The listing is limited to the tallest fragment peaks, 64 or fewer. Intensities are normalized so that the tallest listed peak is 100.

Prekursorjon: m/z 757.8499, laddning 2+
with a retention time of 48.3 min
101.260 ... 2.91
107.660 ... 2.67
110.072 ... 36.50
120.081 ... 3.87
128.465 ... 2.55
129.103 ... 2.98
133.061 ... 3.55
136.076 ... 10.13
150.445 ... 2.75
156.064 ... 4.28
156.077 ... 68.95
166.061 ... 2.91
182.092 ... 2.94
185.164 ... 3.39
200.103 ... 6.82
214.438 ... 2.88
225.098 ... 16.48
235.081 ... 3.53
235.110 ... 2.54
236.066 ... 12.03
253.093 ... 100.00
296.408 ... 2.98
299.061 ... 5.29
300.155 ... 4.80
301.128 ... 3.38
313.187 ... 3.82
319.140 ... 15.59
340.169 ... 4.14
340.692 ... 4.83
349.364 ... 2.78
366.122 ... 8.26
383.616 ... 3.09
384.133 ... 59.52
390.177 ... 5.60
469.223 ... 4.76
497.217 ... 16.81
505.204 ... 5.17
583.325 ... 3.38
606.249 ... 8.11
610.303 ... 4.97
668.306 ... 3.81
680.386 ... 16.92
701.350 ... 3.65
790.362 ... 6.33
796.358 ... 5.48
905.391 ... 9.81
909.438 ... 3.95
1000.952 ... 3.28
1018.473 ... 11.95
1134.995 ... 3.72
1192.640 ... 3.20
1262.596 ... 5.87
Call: DHMILDALTDAYH
Probability: 99%
PTMs: none; Formula: C66H99N17O22S; Theoretical neutral mass: 1513.6871 Da; Matched intensity: 77%; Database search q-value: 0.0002; Termini: one end was not made by the enzyme; Order not fixed by the main ion series: D1-H2
Assigned peaks: 110.07 -> imm H, 136.08 -> imm Y, 156.08 -> y1, 225.10 -> a2, 235.08 -> b2-H2O, 253.09 -> b2, 300.16 -> internal LDA, 301.13 -> y2-H2O, 319.14 -> y2, 366.12 -> b3-H2O, 384.13 -> b3, 390.18 -> y3, 469.22 -> a4, 497.22 -> b4, 505.20 -> y4, 606.25 -> y5, 610.30 -> b5, 790.36 -> y7, 796.36 -> b7, 905.39 -> y8, 909.44 -> b8, 1018.47 -> y9, 1262.60 -> y11

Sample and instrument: The digesting enzyme was trypsin. The spectra come from Q Exactive HF, and fragmentation was by HCD.